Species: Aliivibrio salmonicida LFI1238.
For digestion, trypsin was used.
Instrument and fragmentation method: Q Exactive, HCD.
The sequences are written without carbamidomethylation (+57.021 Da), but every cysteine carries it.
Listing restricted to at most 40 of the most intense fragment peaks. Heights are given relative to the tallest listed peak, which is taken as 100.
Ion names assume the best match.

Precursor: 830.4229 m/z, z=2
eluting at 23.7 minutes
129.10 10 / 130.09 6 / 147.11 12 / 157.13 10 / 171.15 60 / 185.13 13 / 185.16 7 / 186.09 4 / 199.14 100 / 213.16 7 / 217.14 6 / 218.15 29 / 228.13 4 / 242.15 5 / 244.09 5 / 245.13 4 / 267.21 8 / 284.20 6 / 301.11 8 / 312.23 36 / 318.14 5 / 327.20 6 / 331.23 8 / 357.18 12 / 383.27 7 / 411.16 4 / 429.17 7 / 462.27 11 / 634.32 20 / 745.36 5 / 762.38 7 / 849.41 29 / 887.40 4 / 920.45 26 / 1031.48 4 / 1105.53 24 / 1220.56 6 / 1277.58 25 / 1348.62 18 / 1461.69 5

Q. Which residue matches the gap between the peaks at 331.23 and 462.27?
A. The match is methionine (M): gap 131.04, residue mass 131.04.

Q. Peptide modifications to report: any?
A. The answer is no.

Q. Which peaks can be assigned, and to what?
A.
147.11,y(1) +K
218.15,y(2) +A
331.23,y(3) +I
462.27,y(4) +M
634.32,y(6) +GD
762.38,y(7) +Q
849.41,y(8) +S
920.45,y(9) +A
1105.53,y(11) +GQ
1220.56,y(12) +D
1277.58,y(13) +G
1348.62,y(14) +A
1461.69,y(15) +I
199.14,b(2) +VV
312.23,b(3) +I
383.27,b(4) +A
129.10,y(1)-H2O
130.09,y(1)-NH3
745.36,y(7)-NH3
1031.48,y(10)-NH3
171.15,a(2)
157.13,internal IA-CO
185.13,internal IA
185.16,internal VI-CO
186.09,internal GQ
213.16,internal VI
217.14,internal MI-CO
242.15,internal IAG
244.09,internal AGD
245.13,internal MI
284.20,internal VIA
301.11,internal DGQ
357.18,internal IAGD

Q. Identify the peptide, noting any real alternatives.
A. VVIAGDGQASQGDMIAK - 0.99

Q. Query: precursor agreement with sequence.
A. The calculated m/z comes out at 830.4222, for an error of +0.9 ppm.

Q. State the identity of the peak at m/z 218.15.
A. The peak at m/z 218.15 is y(2): the last 2 residues (AK), charge 1+.

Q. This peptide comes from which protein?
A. ATP-dependent protease subunit HslV (hslV, B6EMM0), residues 13 to 29.

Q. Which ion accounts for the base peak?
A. m/z 199.14 is b(2): the first 2 residues (VV), charge 1+.